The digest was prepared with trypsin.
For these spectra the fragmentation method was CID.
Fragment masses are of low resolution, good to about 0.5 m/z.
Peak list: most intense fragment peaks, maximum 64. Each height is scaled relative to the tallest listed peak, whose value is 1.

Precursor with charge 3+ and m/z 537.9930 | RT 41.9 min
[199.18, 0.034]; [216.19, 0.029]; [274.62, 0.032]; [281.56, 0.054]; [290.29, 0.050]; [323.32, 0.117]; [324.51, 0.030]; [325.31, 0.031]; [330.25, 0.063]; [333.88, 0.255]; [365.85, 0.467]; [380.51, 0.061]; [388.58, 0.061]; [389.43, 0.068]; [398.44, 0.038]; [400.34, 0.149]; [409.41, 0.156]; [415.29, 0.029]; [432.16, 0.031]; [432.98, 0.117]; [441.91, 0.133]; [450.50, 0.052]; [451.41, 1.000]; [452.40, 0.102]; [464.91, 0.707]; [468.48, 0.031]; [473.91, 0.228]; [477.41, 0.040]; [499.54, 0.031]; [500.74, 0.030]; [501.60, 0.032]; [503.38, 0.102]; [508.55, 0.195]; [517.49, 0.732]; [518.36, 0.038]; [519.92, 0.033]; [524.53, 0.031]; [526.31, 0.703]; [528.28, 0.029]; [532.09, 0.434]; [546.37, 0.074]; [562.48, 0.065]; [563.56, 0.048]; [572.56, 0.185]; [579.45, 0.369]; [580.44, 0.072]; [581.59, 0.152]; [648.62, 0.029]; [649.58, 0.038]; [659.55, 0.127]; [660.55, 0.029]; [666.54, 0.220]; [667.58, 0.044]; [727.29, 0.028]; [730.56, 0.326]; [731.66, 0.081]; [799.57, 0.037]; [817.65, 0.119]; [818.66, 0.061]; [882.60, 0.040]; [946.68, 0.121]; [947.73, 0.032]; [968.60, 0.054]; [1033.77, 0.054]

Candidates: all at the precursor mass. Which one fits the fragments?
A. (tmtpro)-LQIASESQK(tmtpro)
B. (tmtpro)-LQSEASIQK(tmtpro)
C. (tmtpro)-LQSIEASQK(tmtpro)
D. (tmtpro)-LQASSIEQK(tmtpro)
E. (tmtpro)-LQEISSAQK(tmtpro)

Answer: A
The b and y ions that match come to 15 for A, 5 for B, 8 for C, 5 for D and 6 for E.

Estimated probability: 0.99
Matched peaks:
451.41: y1
517.49: b7++
464.91: b6-H2O++
365.85: b4++
532.09: parent-H2O+++
579.45: y2
730.56: b4
333.88: y3++
473.91: b6++
666.54: y3
508.55: b7-H2O++
572.56: b8-H2O++
409.41: b5++
581.59: b8++
400.34: b5-H2O++
441.91: y5++
659.55: b3
946.68: b6
817.65: b5
432.98: y5-H2O++
452.40: y1 iso1
731.66: b4 iso1
546.37: b2
580.44: y2 iso1
562.48: y2-NH3
818.66: b5 iso1
1033.77: b7
290.29: y2++
667.58: y3 iso1
477.41: y6++
882.60: y5
398.44: y4++
799.57: b5-H2O
947.73: b6 iso1
660.55: b3 iso1